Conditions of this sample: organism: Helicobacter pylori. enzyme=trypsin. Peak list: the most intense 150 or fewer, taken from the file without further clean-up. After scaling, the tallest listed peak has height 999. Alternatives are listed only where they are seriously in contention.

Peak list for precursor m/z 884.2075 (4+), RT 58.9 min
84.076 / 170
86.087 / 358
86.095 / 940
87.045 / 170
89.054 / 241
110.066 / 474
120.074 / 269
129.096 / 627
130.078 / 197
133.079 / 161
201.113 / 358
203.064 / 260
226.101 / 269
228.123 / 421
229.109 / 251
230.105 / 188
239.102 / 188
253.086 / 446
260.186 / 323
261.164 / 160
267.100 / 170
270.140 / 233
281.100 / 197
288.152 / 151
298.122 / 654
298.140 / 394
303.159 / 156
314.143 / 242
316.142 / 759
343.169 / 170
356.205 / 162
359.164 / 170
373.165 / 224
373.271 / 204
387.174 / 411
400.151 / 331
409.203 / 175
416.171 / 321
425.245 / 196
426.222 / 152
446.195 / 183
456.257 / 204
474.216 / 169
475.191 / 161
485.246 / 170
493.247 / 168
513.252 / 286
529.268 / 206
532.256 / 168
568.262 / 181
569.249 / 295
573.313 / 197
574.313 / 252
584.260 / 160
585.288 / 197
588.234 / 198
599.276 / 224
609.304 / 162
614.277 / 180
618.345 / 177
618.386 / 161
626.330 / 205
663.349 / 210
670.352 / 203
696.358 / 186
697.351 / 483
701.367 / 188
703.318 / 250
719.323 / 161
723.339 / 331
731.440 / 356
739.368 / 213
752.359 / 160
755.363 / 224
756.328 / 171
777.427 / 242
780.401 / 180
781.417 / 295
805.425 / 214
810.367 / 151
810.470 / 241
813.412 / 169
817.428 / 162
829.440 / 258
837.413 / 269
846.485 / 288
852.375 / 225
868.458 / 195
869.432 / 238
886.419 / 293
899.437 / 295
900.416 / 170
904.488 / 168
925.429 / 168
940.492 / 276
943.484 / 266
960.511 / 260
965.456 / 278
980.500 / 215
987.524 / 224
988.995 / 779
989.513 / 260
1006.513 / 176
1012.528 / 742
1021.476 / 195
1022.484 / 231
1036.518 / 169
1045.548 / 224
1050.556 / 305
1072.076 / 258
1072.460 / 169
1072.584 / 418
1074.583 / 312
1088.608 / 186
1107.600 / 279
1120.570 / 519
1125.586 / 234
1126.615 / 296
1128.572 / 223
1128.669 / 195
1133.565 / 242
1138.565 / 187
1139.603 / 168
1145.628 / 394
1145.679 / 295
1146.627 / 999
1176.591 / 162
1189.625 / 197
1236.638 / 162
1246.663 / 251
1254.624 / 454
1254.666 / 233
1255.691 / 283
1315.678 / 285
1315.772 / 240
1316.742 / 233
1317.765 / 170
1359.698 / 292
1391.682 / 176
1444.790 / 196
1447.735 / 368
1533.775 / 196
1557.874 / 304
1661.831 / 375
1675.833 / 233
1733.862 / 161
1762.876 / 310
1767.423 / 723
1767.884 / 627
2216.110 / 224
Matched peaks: no assignments
Best match: no confident match
Precursor neutral mass: 3532.801 Da